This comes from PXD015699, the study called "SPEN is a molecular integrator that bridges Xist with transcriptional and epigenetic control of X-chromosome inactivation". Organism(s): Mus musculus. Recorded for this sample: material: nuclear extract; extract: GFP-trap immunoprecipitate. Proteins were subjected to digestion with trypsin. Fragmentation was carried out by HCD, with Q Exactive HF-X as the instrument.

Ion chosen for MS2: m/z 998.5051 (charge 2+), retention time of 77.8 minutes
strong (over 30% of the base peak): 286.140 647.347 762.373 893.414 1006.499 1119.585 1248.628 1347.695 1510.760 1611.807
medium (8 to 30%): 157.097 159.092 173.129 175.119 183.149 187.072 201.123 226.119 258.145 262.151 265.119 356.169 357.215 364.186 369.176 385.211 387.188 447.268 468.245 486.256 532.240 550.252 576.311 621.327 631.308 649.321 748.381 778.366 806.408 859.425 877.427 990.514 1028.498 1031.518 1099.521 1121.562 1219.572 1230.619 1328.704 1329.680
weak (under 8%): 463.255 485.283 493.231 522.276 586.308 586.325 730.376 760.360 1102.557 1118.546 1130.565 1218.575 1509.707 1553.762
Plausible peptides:
1. VGEVTYVELLMDAEGKSR (99%)
Explained intensity: 81% | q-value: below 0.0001 | Protein match: Heterogeneous nuclear ribonucleoprotein M (Hnrnpm, Q9D0E1) | Organism: Mus musculus | Order not fixed by the main ion series: V1-G2, G15-K16
Ions assigned: 1248.63 y11, 286.14 b3, 893.41 y8, 1347.70 y12, 1006.50 y9, 1510.76 y13, 1119.59 y10, 1611.81 y14, 647.35 y6, 762.37 y7, 175.12 y1, 649.32 b6, 631.31 b6-H2O, 447.27 y4, 157.10 b2, 385.21 b4, 468.25 b5-H2O, 201.12 int VT, 357.22 a4, 486.26 b5, 990.51 b9, 387.19 int GEVT, 877.43 b8, 806.41 y14²⁺, 265.12 int TY, 173.13 int VT-CO, 262.15 y2, 187.07 int GE, 258.15 a3, 748.38 b7, 364.19 int VTY, 576.31 y5, 1230.62 y11-H2O, 621.33 a6, 859.43 b8-H2O, 1329.68 y12-H2O, 730.38 b7-H2O, 463.26 int VTYV, 1102.56 y10-NH3, 493.23 int EVTY